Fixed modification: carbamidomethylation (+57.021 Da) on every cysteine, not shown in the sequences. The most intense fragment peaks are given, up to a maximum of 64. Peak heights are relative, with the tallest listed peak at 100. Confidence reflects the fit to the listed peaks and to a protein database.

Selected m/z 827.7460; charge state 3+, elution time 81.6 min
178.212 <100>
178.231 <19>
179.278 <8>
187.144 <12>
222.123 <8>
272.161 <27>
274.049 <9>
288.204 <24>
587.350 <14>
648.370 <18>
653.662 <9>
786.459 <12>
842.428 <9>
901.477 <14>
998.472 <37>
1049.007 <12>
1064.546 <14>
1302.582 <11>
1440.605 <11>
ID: TGLITPK(gg)AGFDSDYDQALADIR (90%)
PTMs: a diglycine remnant of ubiquitin on K7
Formula: C108H169N29O38
Precursor error: -0.9 ppm
Bonds covered: 8 of 21
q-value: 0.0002
From protein: DNA mismatch repair protein Msh6 (MSH6, P52701)
Protein positions: 924-945
Neutral mass: 2480.216 Da
Annotation:
178.212 <100> unknown
178.231 <19> unknown
179.278 <8> unknown
187.144 <12> unknown
222.123 <8> unknown
272.161 <27> b3+
274.049 <9> unknown
288.204 <24> y2+
587.350 <14> y5+
648.370 <18> unknown
653.662 <9> unknown
786.459 <12> y7+
842.428 <9> unknown
901.477 <14> y8+
998.472 <37> y17++
1049.007 <12> y18++
1064.546 <14> y9+
1302.582 <11> unknown
1440.605 <11> unknown

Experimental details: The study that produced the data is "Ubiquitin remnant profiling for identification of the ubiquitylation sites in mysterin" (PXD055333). Species: Homo sapiens. The sample: strain: HEK293T; material: cells; genotype: mysterin RZ finger mutant (H4509A) overexpression; extract: K-ε-GG ubiquitin remnant peptide enrichment. The sample was digested using trypsin. Instrument and fragmentation method: Orbitrap Fusion Lumos, HCD.